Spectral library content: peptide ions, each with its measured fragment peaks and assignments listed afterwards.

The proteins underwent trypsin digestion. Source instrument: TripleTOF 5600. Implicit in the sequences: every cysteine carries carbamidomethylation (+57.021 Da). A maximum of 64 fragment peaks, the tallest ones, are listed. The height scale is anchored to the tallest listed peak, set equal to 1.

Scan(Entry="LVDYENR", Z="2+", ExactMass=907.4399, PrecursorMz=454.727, mz=[112.086, 113.071, 116.071, 129.106, 130.090, 136.076, 157.070, 158.094, 169.133, 175.116, 185.152, 185.164, 195.080, 206.081, 212.103, 213.087, 213.159, 227.069, 228.099, 233.135, 238.081, 251.101, 254.126, 255.108, 262.127, 265.116, 271.177, 272.135, 279.096, 289.163, 293.105, 296.123, 323.133, 328.194, 366.149, 375.230, 386.210, 418.208, 422.732, 445.720, 476.279, 498.259, 515.293, 533.299, 547.652, 564.249, 581.266, 631.312, 635.272, 648.322, 648.339, 648.351, 679.265, 696.266, 696.278, 696.296, 696.312, 761.417, 771.391, 795.349, 795.360, 795.376, 908.446, 1440.826], intensity=[0.04, 0.02, 0.03, 0.03, 0.02, 0.10, 0.02, 0.03, 0.07, 0.07, 0.03, 0.38, 0.02, 0.04, 0.02, 0.06, 0.13, 0.03, 0.02, 0.18, 0.04, 0.23, 0.02, 0.05, 0.03, 0.03, 0.03, 0.11, 0.08, 0.21, 0.03, 0.02, 0.03, 0.04, 0.04, 0.05, 0.03, 0.07, 0.08, 0.02, 0.05, 0.03, 0.02, 0.12, 0.03, 0.04, 0.39, 0.04, 0.03, 0.23, 0.11, 0.06, 0.06, 0.18, 0.58, 1.00, 0.39, 0.04, 0.07, 0.11, 0.13, 0.14, 0.28, 0.03], assignment=["immonium R-NH3", "", "", "", "", "immonium Y", "", "y1-NH3", "", "y1", "", "a2", "", "", "", "", "b2", "", "", "", "", "DY-CO internal", "", "", "", "", "", "y2-NH3", "DY internal", "y2", "", "", "", "b3", "", "", "", "y3", "", "parent-H2O²⁺", "", "", "", "", "", "y4-NH3", "y4", "", "", "", "", "", "y5-NH3", "", "", "y5", "", "", "", "", "y6", "", "parent", ""])
Est. probability: 99%

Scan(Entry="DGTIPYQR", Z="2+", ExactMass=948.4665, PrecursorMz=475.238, mz=[221.065, 228.096, 233.132, 238.083, 256.094, 274.101, 286.159, 341.182, 369.183, 382.244, 387.185, 431.224, 466.246, 545.291, 546.259, 563.292, 563.308, 563.325, 581.266, 627.335, 642.330, 661.417, 676.384, 677.360, 777.434], intensity=[0.05, 0.08, 0.04, 0.07, 0.17, 0.24, 0.06, 0.13, 0.06, 0.04, 0.10, 0.04, 0.14, 0.03, 0.06, 1.00, 0.31, 0.08, 0.04, 0.03, 0.03, 0.03, 0.11, 0.03, 0.04], assignment=["", "", "", "", "b3-H2O", "b3", "y2-NH3", "", "b4-H2O", "", "b4", "", "y3", "y4-H2O", "y4-NH3", "y4", "", "", "", "", "", "", "y5", "", "y6"])
Est. probability: 99%